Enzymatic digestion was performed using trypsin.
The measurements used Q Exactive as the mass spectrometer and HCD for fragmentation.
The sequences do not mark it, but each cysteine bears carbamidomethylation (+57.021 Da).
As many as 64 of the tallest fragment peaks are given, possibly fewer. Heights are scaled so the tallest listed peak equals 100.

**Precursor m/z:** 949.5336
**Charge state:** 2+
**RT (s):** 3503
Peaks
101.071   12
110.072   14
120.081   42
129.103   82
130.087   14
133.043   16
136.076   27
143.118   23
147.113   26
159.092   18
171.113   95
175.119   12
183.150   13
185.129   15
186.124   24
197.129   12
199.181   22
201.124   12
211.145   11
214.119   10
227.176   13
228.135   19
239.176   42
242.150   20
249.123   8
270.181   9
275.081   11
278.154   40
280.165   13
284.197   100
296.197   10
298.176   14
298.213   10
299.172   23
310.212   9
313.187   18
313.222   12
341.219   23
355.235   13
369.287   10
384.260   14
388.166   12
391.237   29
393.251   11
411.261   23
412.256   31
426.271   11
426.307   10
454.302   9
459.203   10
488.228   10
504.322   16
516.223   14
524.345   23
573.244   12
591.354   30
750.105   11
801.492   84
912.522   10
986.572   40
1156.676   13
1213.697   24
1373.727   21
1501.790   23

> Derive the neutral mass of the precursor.
1897.053 Da, i.e. (m/z − 1.00728) × 2.

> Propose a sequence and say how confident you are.
VAILGACGGLGQPLSLIMK (confident)

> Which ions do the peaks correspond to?
284.197 is b3, 171.113 is b2, 801.492 is y7, 129.103 is y1-H2O, 986.572 is y9, 278.154 is y2, 591.354 is y5, 391.237 is y3, 147.113 is y1, 1213.697 is y12, 524.345 is int PLSLI, 411.261 is int PLSL, 299.172 is int LGQ, 143.118 is a2, 1501.790 is y15, 199.181 is int IL-CO, 1373.727 is y13, 242.150 is int LGA, 228.135 is int GGL, 504.322 is y4, 133.043 is imm C(cam), 185.129 is int AI, 130.087 is y1-NH3, 298.176 is int PLS, 355.235 is int AILG, 1156.676 is y11, 227.176 is int IL, 183.150 is int PL-CO, 280.165 is int PLS-H2O, 101.071 is imm Q, 201.124 is int LS, 388.166 is int CGGL, 211.145 is int PL, 275.081 is int CGG, 426.307 is a5, 298.213 is int AIL, 912.522 is y8-NH3, 454.302 is b5

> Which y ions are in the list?
y1, y2, y3, y4, y5, y7, y9, y11, y12, y13 and y15.